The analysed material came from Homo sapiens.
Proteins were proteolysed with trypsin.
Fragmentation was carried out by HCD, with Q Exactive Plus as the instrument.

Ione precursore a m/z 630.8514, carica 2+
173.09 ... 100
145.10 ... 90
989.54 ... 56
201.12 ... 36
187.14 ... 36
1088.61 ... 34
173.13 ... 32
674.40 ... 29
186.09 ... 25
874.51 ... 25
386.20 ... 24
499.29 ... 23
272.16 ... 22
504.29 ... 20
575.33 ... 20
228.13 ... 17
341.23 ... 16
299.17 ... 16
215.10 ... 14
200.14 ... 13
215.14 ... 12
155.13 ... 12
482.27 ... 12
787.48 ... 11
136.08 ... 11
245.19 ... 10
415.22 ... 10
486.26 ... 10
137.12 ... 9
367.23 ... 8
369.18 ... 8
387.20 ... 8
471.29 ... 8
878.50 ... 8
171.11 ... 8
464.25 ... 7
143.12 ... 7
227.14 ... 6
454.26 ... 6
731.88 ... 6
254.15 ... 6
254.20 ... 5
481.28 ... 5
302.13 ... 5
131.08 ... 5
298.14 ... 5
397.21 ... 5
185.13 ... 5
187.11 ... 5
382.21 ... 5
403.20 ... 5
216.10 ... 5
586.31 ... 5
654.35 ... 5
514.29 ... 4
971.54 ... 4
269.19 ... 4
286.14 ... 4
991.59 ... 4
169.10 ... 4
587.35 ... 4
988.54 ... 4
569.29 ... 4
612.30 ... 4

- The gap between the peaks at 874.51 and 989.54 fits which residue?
  The interval measures 115.03 and matches aspartate (D), residue mass 115.03.

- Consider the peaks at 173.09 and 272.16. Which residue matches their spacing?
  Here the gap is 99.07, a match for valine (V) with its residue mass of 99.07.

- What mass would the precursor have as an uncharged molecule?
  It is 1259.688 Da, since (m/z − 1.00728) × 2 gives that value.

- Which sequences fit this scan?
    TAVDSLVAYSVK[+8.0142] [almost certain, 99%]

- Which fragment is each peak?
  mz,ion
136.08,Y immonium
137.12,y1-H2O
143.12,int. AV-CO
145.10,a2
155.13,y1
169.10,int. SV-H2O
171.11,int. AV
173.09,b2
173.13,int. SL-CO
187.11,int. SV
201.12,int. SL
215.10,int. VD
254.15,b3-H2O
254.20,y2
272.16,b3
286.14,int. AVD
302.13,int. VDS
341.23,y3
369.18,b4-H2O
415.22,int. VDSL
504.29,y4
569.29,b6-H2O
575.33,y5
674.40,y6
787.48,y7
874.51,y8
989.54,y9
1088.61,y10

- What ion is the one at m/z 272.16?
  Identity of m/z 272.16: b3 - the first 3 residues (TAV), charge 1+.

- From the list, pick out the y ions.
  y1, y2, y3, y4, y5, y6, y7, y8, y9 and y10.